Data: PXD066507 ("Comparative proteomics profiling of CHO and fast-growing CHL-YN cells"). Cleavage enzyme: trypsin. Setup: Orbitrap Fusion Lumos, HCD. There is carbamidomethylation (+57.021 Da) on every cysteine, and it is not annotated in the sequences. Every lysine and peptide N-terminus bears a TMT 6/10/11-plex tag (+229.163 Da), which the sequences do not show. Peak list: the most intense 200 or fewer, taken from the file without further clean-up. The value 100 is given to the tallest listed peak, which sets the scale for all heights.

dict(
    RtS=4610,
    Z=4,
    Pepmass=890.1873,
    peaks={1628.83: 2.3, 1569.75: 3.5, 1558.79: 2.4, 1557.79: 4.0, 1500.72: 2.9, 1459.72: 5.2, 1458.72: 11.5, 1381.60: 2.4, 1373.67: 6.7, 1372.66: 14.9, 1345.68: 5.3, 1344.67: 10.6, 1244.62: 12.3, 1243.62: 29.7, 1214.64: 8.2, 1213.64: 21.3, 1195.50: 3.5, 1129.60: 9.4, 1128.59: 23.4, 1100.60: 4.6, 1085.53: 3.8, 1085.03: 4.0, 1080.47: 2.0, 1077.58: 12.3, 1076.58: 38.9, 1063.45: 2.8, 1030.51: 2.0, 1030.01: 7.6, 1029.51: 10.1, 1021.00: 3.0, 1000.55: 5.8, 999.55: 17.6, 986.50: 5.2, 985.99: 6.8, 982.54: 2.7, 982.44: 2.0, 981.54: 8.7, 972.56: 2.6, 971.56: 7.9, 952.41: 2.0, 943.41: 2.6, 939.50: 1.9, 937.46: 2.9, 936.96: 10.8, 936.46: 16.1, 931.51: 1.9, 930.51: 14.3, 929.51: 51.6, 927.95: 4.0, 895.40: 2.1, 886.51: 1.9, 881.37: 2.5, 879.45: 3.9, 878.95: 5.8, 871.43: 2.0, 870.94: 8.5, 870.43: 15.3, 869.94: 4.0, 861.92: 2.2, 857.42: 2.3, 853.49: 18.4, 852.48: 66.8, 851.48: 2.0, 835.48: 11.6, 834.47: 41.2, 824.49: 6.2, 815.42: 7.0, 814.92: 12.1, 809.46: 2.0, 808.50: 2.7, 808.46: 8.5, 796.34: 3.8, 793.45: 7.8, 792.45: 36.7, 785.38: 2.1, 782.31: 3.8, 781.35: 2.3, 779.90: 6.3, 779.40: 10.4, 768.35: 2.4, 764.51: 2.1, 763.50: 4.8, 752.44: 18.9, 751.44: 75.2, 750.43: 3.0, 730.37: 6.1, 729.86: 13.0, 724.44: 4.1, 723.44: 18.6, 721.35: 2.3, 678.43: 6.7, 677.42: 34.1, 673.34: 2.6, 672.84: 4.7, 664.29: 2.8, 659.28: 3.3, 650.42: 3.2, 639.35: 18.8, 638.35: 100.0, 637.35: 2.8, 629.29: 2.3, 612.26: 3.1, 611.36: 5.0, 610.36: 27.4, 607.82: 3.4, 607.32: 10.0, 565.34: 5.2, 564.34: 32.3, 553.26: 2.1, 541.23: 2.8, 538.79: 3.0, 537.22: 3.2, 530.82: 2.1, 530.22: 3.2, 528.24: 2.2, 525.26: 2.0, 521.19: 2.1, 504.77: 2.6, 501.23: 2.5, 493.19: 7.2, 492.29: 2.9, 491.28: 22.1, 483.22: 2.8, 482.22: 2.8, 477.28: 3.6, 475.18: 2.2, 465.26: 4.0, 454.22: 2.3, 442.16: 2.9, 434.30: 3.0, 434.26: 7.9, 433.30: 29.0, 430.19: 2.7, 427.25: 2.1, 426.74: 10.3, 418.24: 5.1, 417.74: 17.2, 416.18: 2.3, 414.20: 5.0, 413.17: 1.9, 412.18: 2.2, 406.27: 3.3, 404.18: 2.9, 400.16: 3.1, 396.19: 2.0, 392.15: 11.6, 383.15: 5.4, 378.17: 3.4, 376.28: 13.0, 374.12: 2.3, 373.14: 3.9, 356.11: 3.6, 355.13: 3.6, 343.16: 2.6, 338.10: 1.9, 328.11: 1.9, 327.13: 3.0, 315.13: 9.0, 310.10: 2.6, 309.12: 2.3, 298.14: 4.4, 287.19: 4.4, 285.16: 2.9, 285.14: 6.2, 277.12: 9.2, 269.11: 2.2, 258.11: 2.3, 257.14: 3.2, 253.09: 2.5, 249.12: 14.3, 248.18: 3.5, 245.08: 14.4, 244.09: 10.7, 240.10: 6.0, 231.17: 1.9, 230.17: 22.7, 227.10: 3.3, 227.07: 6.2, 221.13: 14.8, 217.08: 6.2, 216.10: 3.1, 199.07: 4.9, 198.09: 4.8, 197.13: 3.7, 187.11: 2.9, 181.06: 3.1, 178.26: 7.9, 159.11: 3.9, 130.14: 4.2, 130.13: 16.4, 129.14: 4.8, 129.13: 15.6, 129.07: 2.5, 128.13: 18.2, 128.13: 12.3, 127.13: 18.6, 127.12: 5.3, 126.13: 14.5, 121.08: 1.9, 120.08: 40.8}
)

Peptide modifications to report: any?
The answer is no.

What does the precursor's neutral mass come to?
3556.720 Da, from (m/z − 1.00728) × 4.

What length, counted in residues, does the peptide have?
It has 27 residues.

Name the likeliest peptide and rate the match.
GFGFITFEDEQSVDQAVNMHFHDIMGK
Est. probability: 99%
Other contenders: none in contention

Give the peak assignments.
y1 at 376.28, y2 at 433.30, y3 at 564.34, y4 at 677.42, y5 at 792.45, y6 at 929.51, y6^2+ at 465.26, y7 at 1076.58, y7^2+ at 538.79, y8 at 1213.64, y8^2+ at 607.32, y9 at 1344.67, y9^2+ at 672.84, y10 at 1458.72, y10^2+ at 729.86, y11 at 1557.79, y11^2+ at 779.40, y12 at 1628.83, y12^2+ at 814.92, y13^2+ at 878.95, y14^2+ at 936.46, y15^2+ at 985.99, y16^2+ at 1029.51, b1 at 287.19, b2 at 434.26, b3 at 491.28, b4 at 638.35, b5 at 751.44, b6 at 852.48, b7 at 999.55, b8 at 1128.59, b9 at 1243.62, b10 at 1372.66, b11 at 1500.72, y10-NH3^2+ at 721.35, y13-H2O^2+ at 869.94, y13-NH3^2+ at 870.43, y14-NH3^2+ at 927.95, y16-NH3^2+ at 1021.00, y17-NH3^2+ at 1085.03, b6-H2O at 834.47, b7-H2O at 981.54, b12-H2O at 1569.75, a2 at 406.27, a4 at 610.36, a5 at 723.44, a6 at 824.49, a7 at 971.56, a8 at 1100.60, internal-SV-CO at 159.11, internal-SV at 187.11, internal-QS-H2O at 198.09, internal-QS at 216.10, internal-ED-CO at 217.08, internal-TF-CO at 221.13, internal-ED-H2O at 227.07, internal-EQ-H2O at 240.10, internal-DQ at 244.09, internal-ED at 245.08, internal-TF at 249.12, internal-HD at 253.09, internal-HF-CO at 257.14, internal-EQ at 258.11, internal-MH at 269.11, internal-FE at 277.12, internal-HF at 285.14, internal-AVN at 285.16, internal-DQA at 315.13, internal-VDQ at 343.16, internal-DEQ-H2O at 355.13, internal-EDE-H2O at 356.11, internal-DEQ at 373.14, internal-EDE at 374.12, internal-TFE at 378.17, internal-NMH at 383.15, internal-FED at 392.15, internal-FHD at 400.16, internal-VDQA at 414.20, internal-MHF at 416.18, internal-QSVD at 430.19, internal-VNMH at 482.22, internal-TFED at 493.19, internal-FEDE at 521.19, internal-NMHF at 530.22, internal-HFHD at 537.22, immonium F at 120.08, cleaved tag at 230.17, reporter at 126.13, reporter at 127.12, reporter at 127.13, reporter at 128.13, reporter at 128.13, reporter at 129.13, reporter at 129.14, reporter at 130.13, reporter at 130.14, immonium F iso1 at 121.08, cleaved tag iso1 at 231.17, y2 iso1 at 434.30, b3 iso1 at 492.29, y3 iso1 at 565.34, y8^2+ iso1 at 607.82, a4 iso1 at 611.36, b4 iso1 at 639.35, y9^2+ iso1 at 673.34, y4 iso1 at 678.43, a5 iso1 at 724.44, y10^2+ iso1 at 730.37, b5 iso1 at 752.44, y11^2+ iso1 at 779.90, y5 iso1 at 793.45, y12^2+ iso1 at 815.42, b6-H2O iso1 at 835.48, b6 iso1 at 853.49, y13-NH3^2+ iso1 at 870.94, y13-NH3^2+ iso2 at 871.43, y13^2+ iso1 at 879.45, y6 iso1 at 930.51, y6 iso2 at 931.51, y14^2+ iso1 at 936.96, y14^2+ iso2 at 937.46, a7 iso1 at 972.56, b7-H2O iso1 at 982.54, y15^2+ iso1 at 986.50, b7 iso1 at 1000.55, y16^2+ iso1 at 1030.01, y16^2+ iso2 at 1030.51, y7 iso1 at 1077.58, y17-NH3^2+ iso1 at 1085.53, b8 iso1 at 1129.60, y8 iso1 at 1214.64, b9 iso1 at 1244.62, y9 iso1 at 1345.68, b10 iso1 at 1373.67, y10 iso1 at 1459.72, y11 iso1 at 1558.79

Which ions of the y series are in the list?
y1, y2, y3, y4, y5, y6, y7, y8, y9, y10, y11, y12, y13, y14, y15 and y16.